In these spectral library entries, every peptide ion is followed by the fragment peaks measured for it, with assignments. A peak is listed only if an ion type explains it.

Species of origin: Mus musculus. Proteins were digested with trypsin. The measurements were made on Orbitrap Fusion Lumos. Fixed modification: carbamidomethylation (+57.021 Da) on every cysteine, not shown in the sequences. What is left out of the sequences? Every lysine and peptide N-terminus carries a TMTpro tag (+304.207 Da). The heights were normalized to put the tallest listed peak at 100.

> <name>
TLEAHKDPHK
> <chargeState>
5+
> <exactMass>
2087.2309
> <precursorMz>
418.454
        mass  intensity %   annotation
======================================
     756.438            7 internal AHKD
     719.429           20           b4
     685.410           11         y6++
     648.391           21           b3
     620.399            3           a3
     588.382           11           y2
     548.338           13  internal KD
     519.350           14           b2
     491.355            4           a2
     468.611           13        b7+++
     451.322           56           y1
     406.264           24           b1
     378.271            3           a1
     343.221           27         y3++
     305.216           31      tag ion
     294.694           59         y2++
     235.121           16  internal PH
     209.105            5  internal AH
     207.125            8 internal PH-CO
     110.072          100   H immonium
     102.055           18   E immonium
P(correct): 0.99

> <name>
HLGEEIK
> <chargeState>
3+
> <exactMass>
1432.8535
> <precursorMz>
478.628
        mass  intensity %   annotation
======================================
     879.509            8           y5
     870.466            5           b5
     842.471            3           a5
     741.429            9           b4
     693.447            9           y3
     675.444            4       y3-H2O
     612.385           10           b3
     564.406           19           y2
     555.354            9           b2
     451.322           65           y1
     442.275          100           b1
     435.736           10         b5++
     414.281           33           a1
     371.216           18         b4++
     316.115            4 internal GEE
     306.695           28         b3++
     305.216           21      tag ion
     300.154            3 internal LGE
     278.184            7         b2++
     221.641           25         b1++
     187.072            8  internal GE
     171.114            6  internal LG
     159.077            5 internal GE-CO
     110.072           35   H immonium
     102.055           15   E immonium
P(correct): 0.98